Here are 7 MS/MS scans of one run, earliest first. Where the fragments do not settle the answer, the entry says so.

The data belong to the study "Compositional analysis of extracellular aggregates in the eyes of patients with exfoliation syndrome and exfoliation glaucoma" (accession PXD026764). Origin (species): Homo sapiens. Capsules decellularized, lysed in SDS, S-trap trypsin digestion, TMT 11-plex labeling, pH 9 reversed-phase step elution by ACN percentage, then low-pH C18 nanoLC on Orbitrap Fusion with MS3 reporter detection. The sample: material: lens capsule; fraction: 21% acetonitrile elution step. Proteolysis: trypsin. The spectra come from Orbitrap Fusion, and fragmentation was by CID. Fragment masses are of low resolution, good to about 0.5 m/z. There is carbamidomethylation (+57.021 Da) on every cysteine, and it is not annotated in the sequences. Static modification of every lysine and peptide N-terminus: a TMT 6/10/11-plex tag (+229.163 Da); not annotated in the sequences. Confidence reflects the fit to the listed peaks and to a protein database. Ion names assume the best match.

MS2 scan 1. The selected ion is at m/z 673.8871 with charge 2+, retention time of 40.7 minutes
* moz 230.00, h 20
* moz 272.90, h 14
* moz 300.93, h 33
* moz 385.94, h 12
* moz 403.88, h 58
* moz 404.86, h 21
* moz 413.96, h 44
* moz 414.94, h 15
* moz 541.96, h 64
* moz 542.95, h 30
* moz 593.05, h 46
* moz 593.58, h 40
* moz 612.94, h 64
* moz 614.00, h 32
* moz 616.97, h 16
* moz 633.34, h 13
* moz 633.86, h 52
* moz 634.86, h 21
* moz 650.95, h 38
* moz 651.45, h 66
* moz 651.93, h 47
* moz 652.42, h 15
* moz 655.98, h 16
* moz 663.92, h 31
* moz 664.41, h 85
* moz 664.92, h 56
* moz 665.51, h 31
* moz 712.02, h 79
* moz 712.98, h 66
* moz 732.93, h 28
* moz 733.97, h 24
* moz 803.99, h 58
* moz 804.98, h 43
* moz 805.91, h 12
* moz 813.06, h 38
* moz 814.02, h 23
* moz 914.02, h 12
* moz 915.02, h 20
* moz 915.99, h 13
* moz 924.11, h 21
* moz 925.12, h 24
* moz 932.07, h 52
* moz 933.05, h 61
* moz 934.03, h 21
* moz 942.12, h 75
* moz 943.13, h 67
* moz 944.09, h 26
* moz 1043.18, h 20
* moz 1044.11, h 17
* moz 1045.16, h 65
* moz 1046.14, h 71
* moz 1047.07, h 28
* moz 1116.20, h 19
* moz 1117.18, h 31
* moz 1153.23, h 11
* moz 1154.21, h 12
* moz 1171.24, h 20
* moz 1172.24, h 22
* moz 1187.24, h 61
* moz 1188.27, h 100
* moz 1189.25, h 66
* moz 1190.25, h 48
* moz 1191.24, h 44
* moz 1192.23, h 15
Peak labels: 272.90 = a1 | 300.93 = b1 | 385.94 = a2 | 403.88 = y3 | 404.86 = y3 13C | 413.96 = b2 | 414.94 = b2 13C | 541.96 = b3 | 542.95 = b3 13C | 612.94 = b4 | 614.00 = b4 13C | 616.97 = y5-NH3 | 633.86 = y5 | 634.86 = y5 13C | 663.92 = precursor-H2O++ | 712.02 = b5 | 732.93 = y6 | 803.99 = y7 | 813.06 = b6 | 814.02 = b6 13C | 915.02 = y8-NH3 | 915.99 = y8-NH3 13C | 924.11 = b7-H2O | 925.12 = b7-NH3 | 932.07 = y8 | 942.12 = b7 | 1043.18 = b8 | 1045.16 = y9 | 1153.23 = b9-H2O | 1154.21 = b9-NH3 | 1171.24 = b9
Ranked matches:
#1 ALQAVTETQR via the M+1 peak: almost certain

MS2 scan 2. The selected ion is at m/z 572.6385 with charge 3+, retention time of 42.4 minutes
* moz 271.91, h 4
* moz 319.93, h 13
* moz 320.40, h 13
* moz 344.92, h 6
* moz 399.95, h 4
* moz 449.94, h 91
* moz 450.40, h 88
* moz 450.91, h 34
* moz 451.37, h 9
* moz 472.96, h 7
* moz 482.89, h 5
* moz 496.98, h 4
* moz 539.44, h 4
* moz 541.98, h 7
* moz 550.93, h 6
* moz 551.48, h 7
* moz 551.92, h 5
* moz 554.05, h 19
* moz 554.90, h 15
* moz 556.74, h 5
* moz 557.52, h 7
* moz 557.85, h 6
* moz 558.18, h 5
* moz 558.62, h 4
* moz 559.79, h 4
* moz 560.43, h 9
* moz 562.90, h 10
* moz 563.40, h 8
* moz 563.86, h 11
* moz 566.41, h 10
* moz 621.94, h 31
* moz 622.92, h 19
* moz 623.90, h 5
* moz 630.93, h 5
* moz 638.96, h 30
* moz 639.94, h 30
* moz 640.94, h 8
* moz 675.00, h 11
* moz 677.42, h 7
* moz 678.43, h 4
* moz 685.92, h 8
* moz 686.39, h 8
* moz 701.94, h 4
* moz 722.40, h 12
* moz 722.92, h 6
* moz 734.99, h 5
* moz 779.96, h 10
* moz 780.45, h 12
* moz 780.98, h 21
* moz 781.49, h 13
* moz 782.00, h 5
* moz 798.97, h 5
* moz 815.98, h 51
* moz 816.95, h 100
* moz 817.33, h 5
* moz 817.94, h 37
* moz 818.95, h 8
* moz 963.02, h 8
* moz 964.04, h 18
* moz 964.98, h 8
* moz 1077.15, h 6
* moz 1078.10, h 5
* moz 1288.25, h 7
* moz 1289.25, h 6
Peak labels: 271.91 = y2 | 320.40 = y5++ | 344.92 = b1 | 399.95 = b6-H2O++ | 449.94 = y7++ | 472.96 = b2 | 541.98 = y4 | 566.41 = precursor-H2O+++ | 621.94 = y11++ | 630.93 = b4 | 638.96 = y5 | 685.92 = y12++ | 701.94 = b5 | 722.40 = b11++ | 816.95 = b6 | 964.04 = b7 | 964.98 = b7 13C | 1077.15 = b8 | 1078.10 = b8 13C | 1288.25 = b10 | 1289.25 = b10 13C
Ranked matches:
#1 N[Deamidated]QGTADFLPNRPR: more likely than not
#2 NQ[Deamidated]GTADFLPNRPR: less likely
Positional isomers that this scan does not fully resolve.

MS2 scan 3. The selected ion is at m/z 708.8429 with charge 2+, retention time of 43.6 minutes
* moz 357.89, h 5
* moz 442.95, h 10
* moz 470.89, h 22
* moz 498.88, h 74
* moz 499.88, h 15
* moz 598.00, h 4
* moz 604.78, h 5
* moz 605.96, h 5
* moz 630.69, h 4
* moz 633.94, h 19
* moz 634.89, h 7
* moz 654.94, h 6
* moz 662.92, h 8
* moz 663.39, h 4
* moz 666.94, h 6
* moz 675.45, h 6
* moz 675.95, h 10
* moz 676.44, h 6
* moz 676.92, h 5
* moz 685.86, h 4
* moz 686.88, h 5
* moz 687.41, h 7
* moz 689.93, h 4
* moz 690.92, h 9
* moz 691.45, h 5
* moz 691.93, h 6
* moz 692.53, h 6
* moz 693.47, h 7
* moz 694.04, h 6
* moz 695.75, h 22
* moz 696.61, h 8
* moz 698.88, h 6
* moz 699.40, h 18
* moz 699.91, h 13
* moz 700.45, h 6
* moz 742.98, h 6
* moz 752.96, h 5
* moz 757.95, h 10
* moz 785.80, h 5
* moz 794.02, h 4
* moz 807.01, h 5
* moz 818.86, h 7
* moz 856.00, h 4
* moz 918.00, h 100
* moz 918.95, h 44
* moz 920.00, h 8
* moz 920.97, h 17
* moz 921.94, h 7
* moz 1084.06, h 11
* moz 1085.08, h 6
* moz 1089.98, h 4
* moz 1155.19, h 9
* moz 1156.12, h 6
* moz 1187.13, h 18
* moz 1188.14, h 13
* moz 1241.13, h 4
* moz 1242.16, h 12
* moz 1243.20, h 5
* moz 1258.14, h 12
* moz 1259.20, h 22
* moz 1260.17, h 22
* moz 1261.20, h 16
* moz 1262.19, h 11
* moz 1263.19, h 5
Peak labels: 470.89 = a3 | 498.88 = b3 | 499.88 = b3 13C | 598.00 = b4 | 699.40 = precursor-H2O++ | 757.95 = b5 | 818.86 = y6 | 918.00 = y7 | 918.95 = y7 13C | 920.97 = b6 | 921.94 = b6 13C | 1084.06 = b7 | 1085.08 = b7 13C | 1089.98 = y9 | 1155.19 = b8 | 1156.12 = b8 13C | 1242.16 = b9 | 1243.20 = b9 13C
Ranked matches:
#1 PGDVCYYASR: almost certain

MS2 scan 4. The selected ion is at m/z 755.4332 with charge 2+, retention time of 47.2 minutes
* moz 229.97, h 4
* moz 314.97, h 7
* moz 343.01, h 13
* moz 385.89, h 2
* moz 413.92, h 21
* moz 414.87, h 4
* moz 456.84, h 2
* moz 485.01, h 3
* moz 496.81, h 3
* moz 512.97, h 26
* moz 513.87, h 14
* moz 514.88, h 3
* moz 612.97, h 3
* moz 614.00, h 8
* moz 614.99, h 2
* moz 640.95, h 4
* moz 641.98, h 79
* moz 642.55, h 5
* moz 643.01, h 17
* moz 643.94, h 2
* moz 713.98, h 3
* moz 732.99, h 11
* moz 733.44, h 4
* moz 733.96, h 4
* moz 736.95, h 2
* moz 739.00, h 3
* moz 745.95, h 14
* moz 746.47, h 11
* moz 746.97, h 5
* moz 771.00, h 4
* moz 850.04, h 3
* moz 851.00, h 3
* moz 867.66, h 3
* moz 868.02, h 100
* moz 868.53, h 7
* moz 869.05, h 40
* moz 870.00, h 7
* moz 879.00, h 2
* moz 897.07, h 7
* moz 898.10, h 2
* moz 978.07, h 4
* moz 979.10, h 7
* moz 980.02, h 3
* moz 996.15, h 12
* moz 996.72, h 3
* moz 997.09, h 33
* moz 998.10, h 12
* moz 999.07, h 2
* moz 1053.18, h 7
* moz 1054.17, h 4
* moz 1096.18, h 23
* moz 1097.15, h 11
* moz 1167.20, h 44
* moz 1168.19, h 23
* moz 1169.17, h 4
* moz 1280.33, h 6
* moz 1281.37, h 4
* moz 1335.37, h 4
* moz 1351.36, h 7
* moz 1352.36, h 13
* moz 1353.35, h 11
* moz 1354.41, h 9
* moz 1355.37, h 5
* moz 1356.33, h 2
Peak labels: 314.97 = a1 | 343.01 = b1 | 385.89 = a2 | 413.92 = b2 | 414.87 = b2 13C | 456.84 = y4 | 485.01 = a3 | 496.81 = y5-NH3 | 512.97 = b3 | 612.97 = y6 | 614.00 = a4 | 641.98 = b4 | 713.98 = y7 | 739.00 = b5 | 745.95 = precursor-H2O++ | 771.00 = y8 | 850.04 = y9-H2O | 851.00 = y9-NH3 | 868.02 = y9 | 897.07 = b7 | 898.10 = b7 13C | 996.15 = b8 | 997.09 = y10 | 998.10 = y10 13C | 1053.18 = b9 | 1054.17 = b9 13C | 1096.18 = y11 | 1097.15 = y11 13C | 1167.20 = y12 | 1168.19 = y12 13C | 1335.37 = b12
Ranked matches:
#1 IAVQ[Deamidated]PGTVGPQGR: highly likely

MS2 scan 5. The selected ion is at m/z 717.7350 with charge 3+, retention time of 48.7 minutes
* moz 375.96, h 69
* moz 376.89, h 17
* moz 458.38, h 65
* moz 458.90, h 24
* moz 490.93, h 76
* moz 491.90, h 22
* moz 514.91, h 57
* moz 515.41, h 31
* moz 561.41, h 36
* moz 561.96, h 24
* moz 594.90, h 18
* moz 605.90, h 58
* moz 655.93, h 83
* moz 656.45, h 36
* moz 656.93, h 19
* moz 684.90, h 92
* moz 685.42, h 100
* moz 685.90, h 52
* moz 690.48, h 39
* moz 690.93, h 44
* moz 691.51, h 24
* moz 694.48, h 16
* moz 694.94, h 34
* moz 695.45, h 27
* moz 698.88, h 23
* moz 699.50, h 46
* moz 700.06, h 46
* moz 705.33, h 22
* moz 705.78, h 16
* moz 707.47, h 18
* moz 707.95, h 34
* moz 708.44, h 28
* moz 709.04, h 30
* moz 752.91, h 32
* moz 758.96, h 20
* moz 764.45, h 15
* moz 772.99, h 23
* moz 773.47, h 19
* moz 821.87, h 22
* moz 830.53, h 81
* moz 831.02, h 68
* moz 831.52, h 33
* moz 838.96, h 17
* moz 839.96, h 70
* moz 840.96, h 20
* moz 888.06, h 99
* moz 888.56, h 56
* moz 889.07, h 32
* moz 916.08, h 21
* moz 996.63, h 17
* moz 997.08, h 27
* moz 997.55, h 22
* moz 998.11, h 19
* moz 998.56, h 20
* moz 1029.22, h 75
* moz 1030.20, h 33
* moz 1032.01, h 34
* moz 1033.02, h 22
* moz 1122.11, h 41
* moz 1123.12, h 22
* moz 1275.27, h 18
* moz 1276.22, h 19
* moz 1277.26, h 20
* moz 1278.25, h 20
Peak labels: 375.96 = y1 | 376.89 = y1 13C | 458.38 = b4++ | 490.93 = y2 | 491.90 = y2 13C | 514.91 = b5++ | 561.41 = y8++ | 605.90 = y3 | 655.93 = b8++ | 700.06 = b9++ | 752.91 = y4 | 772.99 = b10++ | 830.53 = b11++ | 839.96 = y5 | 840.96 = y5 13C | 888.06 = b12++ | 916.08 = b4 | 1029.22 = b5 | 1030.20 = b5 13C | 1122.11 = y8 | 1123.12 = y8 13C
Ranked matches:
#1 AKEELPGQSFDN[Deamidated]K: almost certain

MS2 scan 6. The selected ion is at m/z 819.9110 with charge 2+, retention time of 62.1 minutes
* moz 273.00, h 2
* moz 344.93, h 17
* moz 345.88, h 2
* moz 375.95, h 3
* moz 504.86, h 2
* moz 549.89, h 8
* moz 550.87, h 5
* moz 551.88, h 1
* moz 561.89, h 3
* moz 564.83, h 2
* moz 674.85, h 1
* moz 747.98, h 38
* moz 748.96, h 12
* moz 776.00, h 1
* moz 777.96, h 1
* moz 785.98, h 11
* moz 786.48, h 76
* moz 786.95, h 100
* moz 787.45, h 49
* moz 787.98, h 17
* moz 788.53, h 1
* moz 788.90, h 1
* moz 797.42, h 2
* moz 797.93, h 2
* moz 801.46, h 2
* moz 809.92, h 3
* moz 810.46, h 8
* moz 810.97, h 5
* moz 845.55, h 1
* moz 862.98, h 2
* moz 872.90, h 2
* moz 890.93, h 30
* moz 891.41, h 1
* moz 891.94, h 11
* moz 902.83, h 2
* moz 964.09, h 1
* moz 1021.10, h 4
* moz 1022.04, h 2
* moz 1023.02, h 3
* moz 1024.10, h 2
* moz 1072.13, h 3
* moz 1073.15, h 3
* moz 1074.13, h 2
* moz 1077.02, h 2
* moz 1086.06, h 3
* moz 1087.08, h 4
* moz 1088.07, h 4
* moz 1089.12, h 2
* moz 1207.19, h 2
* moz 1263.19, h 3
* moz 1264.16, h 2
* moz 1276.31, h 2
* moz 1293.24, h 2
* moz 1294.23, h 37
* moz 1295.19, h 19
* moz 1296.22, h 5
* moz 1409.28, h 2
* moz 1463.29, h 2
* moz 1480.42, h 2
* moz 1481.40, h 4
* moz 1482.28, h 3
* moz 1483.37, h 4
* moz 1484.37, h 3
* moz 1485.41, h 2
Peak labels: 344.93 = b1 | 375.95 = y1 | 561.89 = y3 | 747.98 = y4 | 748.96 = y4 13C | 776.00 = b5 | 810.46 = precursor-H2O++ | 890.93 = b6 | 1021.10 = y7 | 1022.04 = y7 13C | 1077.02 = b7 | 1207.19 = y8 | 1263.19 = b9 | 1264.16 = b9 13C | 1294.23 = y9 | 1295.19 = y9 13C
Ranked matches:
#1 N[Deamidated]SWGTDWGEK: almost certain

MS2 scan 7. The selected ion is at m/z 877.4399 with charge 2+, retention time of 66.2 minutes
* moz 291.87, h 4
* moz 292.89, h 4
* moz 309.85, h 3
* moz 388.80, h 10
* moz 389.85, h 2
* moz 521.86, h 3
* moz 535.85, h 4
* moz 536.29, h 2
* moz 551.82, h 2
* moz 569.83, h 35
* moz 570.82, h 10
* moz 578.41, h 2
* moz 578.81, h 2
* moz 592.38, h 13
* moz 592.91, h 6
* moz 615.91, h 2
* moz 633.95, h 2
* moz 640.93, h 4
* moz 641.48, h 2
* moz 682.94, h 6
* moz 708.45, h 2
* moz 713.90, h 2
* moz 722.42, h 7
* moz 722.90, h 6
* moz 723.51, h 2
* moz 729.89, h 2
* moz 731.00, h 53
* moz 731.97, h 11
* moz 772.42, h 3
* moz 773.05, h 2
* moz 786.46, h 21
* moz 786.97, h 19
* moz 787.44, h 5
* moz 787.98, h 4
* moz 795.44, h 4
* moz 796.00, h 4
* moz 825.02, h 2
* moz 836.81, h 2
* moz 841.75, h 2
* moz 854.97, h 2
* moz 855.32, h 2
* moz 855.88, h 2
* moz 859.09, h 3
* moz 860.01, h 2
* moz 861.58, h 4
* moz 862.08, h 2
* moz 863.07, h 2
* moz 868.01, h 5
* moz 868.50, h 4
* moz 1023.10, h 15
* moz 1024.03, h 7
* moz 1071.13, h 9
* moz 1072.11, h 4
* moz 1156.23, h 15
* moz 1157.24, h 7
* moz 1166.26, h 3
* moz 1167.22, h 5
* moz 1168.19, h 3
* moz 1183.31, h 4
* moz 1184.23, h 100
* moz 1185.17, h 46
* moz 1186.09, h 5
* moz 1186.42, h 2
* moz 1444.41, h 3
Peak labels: 291.87 = y2-H2O | 292.89 = y2-NH3 | 309.85 = y2 | 569.83 = y4 | 570.82 = y4 13C | 592.38 = b8++ | 682.94 = y5 | 713.90 = b4-NH3 | 731.00 = b4 | 731.97 = b4 13C | 786.46 = b11++ | 1023.10 = y8 | 1024.03 = y8 13C | 1071.13 = b7 | 1072.11 = b7 13C | 1156.23 = a8 | 1166.26 = b8-H2O | 1167.22 = b8-NH3 | 1168.19 = b8-NH3 13C | 1184.23 = b8 | 1185.17 = b8 13C | 1444.41 = b10
Ranked matches:
#1 TREDGPWIPYQY: almost certain